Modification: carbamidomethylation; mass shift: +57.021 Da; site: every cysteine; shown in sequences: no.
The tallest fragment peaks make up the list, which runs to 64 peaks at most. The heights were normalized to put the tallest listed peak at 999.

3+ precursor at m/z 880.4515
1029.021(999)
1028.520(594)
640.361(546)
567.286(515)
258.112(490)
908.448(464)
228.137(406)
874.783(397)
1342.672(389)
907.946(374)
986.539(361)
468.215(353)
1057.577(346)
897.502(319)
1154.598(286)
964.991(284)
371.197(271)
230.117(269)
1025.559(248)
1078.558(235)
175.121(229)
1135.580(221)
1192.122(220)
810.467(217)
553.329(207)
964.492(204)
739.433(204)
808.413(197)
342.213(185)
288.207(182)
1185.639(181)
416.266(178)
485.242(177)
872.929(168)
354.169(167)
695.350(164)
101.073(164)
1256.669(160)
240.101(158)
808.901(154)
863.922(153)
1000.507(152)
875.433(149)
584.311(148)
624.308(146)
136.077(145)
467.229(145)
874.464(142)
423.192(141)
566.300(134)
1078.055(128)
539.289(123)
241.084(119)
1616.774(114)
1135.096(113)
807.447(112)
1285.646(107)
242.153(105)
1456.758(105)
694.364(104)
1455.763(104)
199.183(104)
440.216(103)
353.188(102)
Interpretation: QELNVGAIAQCLGMEQSAVSHQLR, probability 99%
Mods: only the fixed ones | Elemental formula: C109H183N35O37S2 | Theoretical neutral mass: 2638.2956 Da | Bond coverage: 19 of 23 | Neutral mass: 2638.333 Da | Stretches of unproven order: Q1-E2, G6-A7, A9-C11
Peak assignments: 101.07 a1, 175.12 y1, 228.14 int. LN, 230.12 a2, 240.10 b2-H2O, 241.08 b2-NH3, 242.15 int. QL, 258.11 b2, 288.21 y2, 353.19 b3-H2O, 354.17 b3-NH3, 371.20 b3, 416.27 y3, 467.23 b4-H2O, 468.22 b4-NH3, 485.24 b4, 553.33 y4, 566.30 b5-H2O, 567.29 b5-NH3, 584.31 b5, 624.31 b6-NH3, 640.36 y5, 694.36 b7-H2O, 695.35 b7-NH3, 739.43 y6, 807.45 b8-H2O, 810.47 y7, 863.92 y15-NH3++, 874.78 precursor-NH3+++, 897.50 y8, 907.95 y16++, 908.45 y16++ isotope, 964.49 y17++, 964.99 y17++ isotope, 1025.56 y9, 1028.52 y19++, 1029.02 y19++ isotope, 1078.06 y20++, 1078.56 y20++ isotope, 1154.60 y10, 1285.65 y11, 1342.67 y12, 1455.76 y13, 1456.76 y13 isotope

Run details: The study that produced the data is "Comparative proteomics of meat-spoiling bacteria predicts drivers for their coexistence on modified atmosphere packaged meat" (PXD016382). Sample details: material: bacterial cells; medium: meat simulation medium; time: exponential growth phase. Protein cleavage by trypsin. The spectra come from Q Exactive HF-X, and fragmentation was by HCD.